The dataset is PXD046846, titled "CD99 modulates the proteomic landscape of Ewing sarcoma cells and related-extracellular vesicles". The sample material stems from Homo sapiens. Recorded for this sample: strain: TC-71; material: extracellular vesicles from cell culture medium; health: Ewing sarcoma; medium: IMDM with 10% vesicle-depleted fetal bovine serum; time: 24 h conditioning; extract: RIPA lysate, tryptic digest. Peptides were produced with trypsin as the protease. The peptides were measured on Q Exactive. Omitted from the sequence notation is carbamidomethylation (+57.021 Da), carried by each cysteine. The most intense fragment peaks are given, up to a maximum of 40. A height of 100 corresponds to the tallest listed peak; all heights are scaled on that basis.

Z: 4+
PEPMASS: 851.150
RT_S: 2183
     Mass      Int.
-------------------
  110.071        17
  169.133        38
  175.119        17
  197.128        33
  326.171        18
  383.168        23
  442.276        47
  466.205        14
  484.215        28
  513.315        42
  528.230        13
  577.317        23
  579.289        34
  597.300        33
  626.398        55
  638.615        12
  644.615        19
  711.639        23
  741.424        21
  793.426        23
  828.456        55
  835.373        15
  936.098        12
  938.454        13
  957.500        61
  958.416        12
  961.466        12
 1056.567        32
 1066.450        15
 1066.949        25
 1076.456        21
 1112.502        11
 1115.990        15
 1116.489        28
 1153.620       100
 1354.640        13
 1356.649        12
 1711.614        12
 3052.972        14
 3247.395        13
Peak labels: y1 175.119 | y4 442.276 | y5 513.315 | y6 626.398 | y7 741.424 | y8 828.456 | y9 957.500 | y10 1056.567 | y11 1153.620 | y11(2+) 577.317 | b4 383.168 | b5 484.215 | b6 597.300 | b8 793.426 | b18(3+) 644.615 | b5-18 466.205 | b6-18 579.289 | b20-18(2+) 1066.450 | b20-17(2+) 1066.949 | b21-18(2+) 1115.990 | b21-17(2+) 1116.489 | int. PV-28 169.133 | int. PV 197.128 | int. PVE 326.171 | int. PVESD 528.230 | Imm-H 110.071
Plausible peptides:
  SGTHTLPVEQGDMQGHFSMSVPVESDIAPVAR with a sodium ion in place of a proton (+21.982 Da) (unlocalised): 40%
Measured neutral mass: 3400.571 Da